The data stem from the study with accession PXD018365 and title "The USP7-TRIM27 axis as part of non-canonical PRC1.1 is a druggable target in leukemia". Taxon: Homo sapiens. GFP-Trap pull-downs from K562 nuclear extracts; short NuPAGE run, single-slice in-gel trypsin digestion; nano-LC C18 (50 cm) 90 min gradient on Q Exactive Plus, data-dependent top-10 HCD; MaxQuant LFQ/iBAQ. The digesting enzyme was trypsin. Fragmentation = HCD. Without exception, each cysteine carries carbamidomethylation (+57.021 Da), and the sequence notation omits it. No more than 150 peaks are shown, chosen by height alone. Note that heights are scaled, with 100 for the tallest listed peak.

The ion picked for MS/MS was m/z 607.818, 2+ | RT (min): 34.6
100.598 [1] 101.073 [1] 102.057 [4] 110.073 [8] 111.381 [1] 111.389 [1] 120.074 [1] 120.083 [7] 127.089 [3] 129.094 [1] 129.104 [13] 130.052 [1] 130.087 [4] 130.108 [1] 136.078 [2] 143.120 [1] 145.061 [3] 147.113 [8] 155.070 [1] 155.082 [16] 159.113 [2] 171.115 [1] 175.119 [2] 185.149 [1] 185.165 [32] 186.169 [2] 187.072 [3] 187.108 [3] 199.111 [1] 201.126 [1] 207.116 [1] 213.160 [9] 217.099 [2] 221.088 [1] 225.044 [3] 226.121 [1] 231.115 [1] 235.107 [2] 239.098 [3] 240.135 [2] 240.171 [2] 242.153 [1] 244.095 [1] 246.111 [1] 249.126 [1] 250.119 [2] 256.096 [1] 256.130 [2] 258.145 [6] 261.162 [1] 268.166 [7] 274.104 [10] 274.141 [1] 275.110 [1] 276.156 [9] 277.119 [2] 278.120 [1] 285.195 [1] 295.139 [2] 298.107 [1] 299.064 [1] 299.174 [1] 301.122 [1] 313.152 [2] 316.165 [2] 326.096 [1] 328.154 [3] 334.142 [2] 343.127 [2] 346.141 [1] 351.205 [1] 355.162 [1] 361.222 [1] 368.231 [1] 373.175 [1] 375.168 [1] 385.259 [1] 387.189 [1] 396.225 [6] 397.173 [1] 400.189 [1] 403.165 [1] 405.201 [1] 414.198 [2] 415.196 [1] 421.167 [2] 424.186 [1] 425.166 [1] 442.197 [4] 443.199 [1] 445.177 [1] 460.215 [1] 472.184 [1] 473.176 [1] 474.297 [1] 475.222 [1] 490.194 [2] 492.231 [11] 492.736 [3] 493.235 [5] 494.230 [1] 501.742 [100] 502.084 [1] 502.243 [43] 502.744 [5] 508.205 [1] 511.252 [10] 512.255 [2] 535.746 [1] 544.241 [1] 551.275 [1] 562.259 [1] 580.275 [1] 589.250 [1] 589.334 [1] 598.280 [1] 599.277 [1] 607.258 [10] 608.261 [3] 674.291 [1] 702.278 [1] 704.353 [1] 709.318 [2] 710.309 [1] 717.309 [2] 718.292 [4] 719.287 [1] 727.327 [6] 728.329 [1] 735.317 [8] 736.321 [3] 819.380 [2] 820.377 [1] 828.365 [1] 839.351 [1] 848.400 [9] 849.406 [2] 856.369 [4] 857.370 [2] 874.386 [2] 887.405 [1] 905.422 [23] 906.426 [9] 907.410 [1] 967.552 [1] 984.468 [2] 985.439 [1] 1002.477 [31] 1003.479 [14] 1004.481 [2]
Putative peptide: LVPGLQDSEEK, 99%
Chemical formula: C52H87N13O20
Calculated mass: 1213.6190 Da
Explained intensity: 66%
Bond coverage: 9 of 10
Source protein: Polycomb group RING finger protein 1 (PCGF1, Q9BSM1)
Location: 111-121
Taxon: Homo sapiens
Order not fixed by the main ion series: Q6-D7
Peak assignments: y1 (147.113); y2 (276.156); y3 (405.201); y4 (492.231); y6 (735.317); y7 (848.400); y8 (905.422); y9 (1002.477); y9^2 (501.742); y10^2 (551.275); b2 (213.160); y1-NH3 (130.087); y2-H2O (258.145); y3-H2O (387.189); y5-H2O (589.250); y6-H2O (717.309); y6-NH3 (718.292); y8-H2O (887.405); y9-H2O (984.468); a2 (185.165); int. GL-CO (143.120); int. PG (155.082); int. GL (171.115); int. QD (244.095); int. PGL (268.166); int. GLQ (299.174); int. PGLQ (396.225); int. GLQD (414.198); int. PGLQD (511.252); a2 M+1 (186.169); y4 M+1 (493.235); y9^2 M+1 (502.243); y9^2 M+2 (502.744); int. PGLQD M+1 (512.255); y6 M+1 (736.321); y7 M+1 (849.406); y8 M+1 (906.426); y9 M+1 (1003.479); y9 M+2 (1004.481)